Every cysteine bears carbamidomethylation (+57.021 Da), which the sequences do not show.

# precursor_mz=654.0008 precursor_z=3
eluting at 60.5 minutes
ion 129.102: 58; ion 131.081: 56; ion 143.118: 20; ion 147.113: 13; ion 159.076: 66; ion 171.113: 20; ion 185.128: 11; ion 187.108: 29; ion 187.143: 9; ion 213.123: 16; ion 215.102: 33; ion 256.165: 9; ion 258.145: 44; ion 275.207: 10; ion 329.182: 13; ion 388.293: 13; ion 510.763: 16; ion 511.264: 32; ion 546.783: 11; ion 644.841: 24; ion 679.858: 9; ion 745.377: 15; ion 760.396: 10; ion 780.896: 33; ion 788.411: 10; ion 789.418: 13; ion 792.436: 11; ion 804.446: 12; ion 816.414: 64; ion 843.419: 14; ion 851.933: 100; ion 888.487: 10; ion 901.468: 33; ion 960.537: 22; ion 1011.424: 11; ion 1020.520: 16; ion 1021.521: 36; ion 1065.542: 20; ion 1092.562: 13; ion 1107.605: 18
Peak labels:
| m/z | ion |
|---|---|
| 147.11 | y(1) |
| 275.21 | y(2) |
| 388.29 | y(3) |
| 804.45 | y(7) |
| 960.54 | y(9) |
| 1107.61 | y(10) |
| 679.86 | y(12)(2+) |
| 745.38 | y(13)(2+) |
| 780.90 | y(14)(2+) |
| 816.41 | y(15)(2+) |
| 851.93 | y(16)(2+) |
| 901.47 | y(17)(2+) |
| 159.08 | b(2) |
| 258.15 | b(3) |
| 329.18 | b(4) |
| 129.10 | y(1)-H2O |
| 843.42 | y(16)-NH3(2+) |
| 131.08 | a(2) |
| 143.12 | int(AV-CO) |
| 171.11 | int(AV) |
Rank 1: SAVAAAMNHFGVTEADLKK (confidence 99%)
Modifications: none; Precursor error: -4.0 ppm; Share of listed intensity explained: 65%; Bond coverage: 12 of 18; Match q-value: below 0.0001; Measured neutral mass: 1958.981 Da; Residues the ladder does not order: S1-A2, N8-H9, G11-V12, T13-D16

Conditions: Protein cleavage by trypsin. Run on Orbitrap Exploris 480, fragmented with HCD.